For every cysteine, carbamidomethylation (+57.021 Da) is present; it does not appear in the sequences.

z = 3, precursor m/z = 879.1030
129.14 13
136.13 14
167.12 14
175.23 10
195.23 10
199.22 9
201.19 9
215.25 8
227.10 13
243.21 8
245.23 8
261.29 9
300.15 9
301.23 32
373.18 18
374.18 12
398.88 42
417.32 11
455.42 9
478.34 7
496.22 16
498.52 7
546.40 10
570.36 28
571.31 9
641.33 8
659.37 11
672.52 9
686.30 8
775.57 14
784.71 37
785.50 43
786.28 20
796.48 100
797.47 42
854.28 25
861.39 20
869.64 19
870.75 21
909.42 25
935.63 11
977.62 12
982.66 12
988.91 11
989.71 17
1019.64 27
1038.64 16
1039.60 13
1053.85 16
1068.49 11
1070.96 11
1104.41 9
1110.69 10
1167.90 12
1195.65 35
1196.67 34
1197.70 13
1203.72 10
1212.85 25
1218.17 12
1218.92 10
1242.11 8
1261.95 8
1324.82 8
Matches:
1. LSTDLEWFKEQGYEIPEPTAPGK (0.90)
Formula: C121H179N27O39 | Monoisotopic mass: 2634.2853 Da | Mass error: +0.7 ppm | Observed mass: 2634.287 Da | Stretches of unproven order: T3-D4, W7-Y13, P16-E17, P18-A20, P21-K23
Interpreted peaks:
301.23	y3
570.36	y6
796.48	y8
398.88	y8^2
909.42	y9
1038.64	y10
988.91	y17^2
1053.85	y18^2
1218.17	y21^2
1261.95	y22^2
201.19	b2
417.32	b4
659.37	b6
129.14	y1-H2O
641.33	b6-H2O
1167.90	y20^2 or b20^2
136.13	immonium Y
571.31	y6 isotope
797.47	y8 isotope
1039.60	y10 isotope

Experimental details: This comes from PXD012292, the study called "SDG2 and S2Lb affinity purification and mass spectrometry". The sample material stems from Arabidopsis thaliana. The proteins had been digested by trypsin. Recorded on Orbitrap Fusion. The fragment scans are low resolution (about ±0.5 m/z).